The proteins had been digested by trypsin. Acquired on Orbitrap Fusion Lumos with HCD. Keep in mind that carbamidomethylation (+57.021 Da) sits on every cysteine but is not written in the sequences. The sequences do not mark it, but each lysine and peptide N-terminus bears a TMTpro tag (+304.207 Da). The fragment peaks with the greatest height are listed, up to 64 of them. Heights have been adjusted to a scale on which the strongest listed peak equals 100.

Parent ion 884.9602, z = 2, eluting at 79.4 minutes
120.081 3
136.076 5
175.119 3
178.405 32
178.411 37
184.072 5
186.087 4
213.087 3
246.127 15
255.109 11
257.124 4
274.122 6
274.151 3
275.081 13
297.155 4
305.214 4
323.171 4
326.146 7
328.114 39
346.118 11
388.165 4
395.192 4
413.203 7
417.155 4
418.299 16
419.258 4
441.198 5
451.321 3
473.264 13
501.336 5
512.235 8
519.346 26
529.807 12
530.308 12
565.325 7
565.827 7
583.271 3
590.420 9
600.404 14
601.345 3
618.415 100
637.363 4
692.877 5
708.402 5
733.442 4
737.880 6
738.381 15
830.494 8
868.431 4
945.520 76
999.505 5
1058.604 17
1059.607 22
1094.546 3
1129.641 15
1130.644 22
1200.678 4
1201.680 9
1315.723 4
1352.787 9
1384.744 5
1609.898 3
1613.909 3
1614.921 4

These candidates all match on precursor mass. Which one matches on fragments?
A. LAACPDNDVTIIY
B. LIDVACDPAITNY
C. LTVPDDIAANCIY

C

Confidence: 0.99
Assignments: 618.415: b(3) | 945.520: b(6) | 328.114: int(PDD) | 519.346: b(2) | 1059.607: b(7) iso1 | 1058.604: b(7) | 418.299: b(1) | 246.127: int(CI-28) | 1129.641: b(8) | 600.404: b(3)-18 | 275.081: int(NC) | 346.118: int(ANC) | 590.420: a(3) | 512.235: int(PDDIA) | 830.494: b(5) | 413.203: int(TVPD) | 274.122: int(CI) | 136.076: Imm-Y | 501.336: b(2)-18 | 441.198: int(PDDI) | 1200.678: b(9) | 417.155: int(AANC) | 305.214: whole tag | 186.087: int(AN) | 388.165: int(NCI) | 257.124: int(AAN) | 583.271: int(PDDIAA) | 213.087: int(PD)